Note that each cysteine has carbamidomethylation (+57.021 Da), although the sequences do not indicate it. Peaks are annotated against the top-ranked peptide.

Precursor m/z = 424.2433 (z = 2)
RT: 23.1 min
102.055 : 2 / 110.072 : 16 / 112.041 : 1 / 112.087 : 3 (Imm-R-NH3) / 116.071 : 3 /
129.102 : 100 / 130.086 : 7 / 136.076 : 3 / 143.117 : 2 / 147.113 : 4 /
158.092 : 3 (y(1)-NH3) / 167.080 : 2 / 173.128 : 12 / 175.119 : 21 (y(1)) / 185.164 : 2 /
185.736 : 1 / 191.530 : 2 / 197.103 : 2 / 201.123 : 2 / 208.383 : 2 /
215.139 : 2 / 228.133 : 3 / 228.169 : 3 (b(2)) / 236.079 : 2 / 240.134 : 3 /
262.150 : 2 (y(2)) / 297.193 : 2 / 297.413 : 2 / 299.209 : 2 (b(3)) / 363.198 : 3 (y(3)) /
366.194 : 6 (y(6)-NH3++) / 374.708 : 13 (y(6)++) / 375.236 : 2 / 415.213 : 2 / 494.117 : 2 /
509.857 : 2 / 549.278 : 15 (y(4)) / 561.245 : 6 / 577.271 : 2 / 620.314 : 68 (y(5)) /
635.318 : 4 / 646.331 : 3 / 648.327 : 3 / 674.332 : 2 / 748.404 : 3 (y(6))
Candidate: VKAWTSR (very high, 99%)
Formula: C38H62N12O10
Share of listed intensity explained: 41%
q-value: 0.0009
Observed mass: 846.472 Da
Order not fixed by the main ion series: none

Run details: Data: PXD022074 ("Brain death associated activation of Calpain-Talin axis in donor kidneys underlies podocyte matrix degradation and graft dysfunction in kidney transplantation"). The origin of the sample is Homo sapiens. The protein sample was treated with trypsin for digestion. Tandem mass spectra were obtained on Q Exactive HF.